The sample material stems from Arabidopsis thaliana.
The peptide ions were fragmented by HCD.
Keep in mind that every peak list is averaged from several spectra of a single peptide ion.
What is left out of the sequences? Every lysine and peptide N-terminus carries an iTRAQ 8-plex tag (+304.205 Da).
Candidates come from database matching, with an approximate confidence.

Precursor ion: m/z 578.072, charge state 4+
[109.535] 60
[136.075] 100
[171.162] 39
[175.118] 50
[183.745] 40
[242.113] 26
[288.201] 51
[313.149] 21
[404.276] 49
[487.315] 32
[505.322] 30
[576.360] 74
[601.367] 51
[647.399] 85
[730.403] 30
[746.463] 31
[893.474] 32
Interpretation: VTAAVPSGASTGIYEALELR, 0.99
Mods: only the fixed ones; Chemical formula: C95[13C]7H169N26[15N]O33; Source protein: Bifunctional enolase 2/transcriptional activator (ENO2, P25696); Position in protein: 33-52; Stretches of unproven order: P6-I13, A16-E18
Assigned peaks:
[109.535] 60 = ?
[136.075] 100 = imm. Y
[171.162] 39 = ?
[175.118] 50 = y(1)
[183.745] 40 = ?
[242.113] 26 = PSG internal
[288.201] 51 = y(2)
[313.149] 21 = PSGA internal
[404.276] 49 = b(1)
[487.315] 32 = b(2)-H2O
[505.322] 30 = b(2)
[576.360] 74 = b(3)
[601.367] 51 = y(5)
[647.399] 85 = b(4)
[730.403] 30 = y(6)
[746.463] 31 = b(5)
[893.474] 32 = y(7)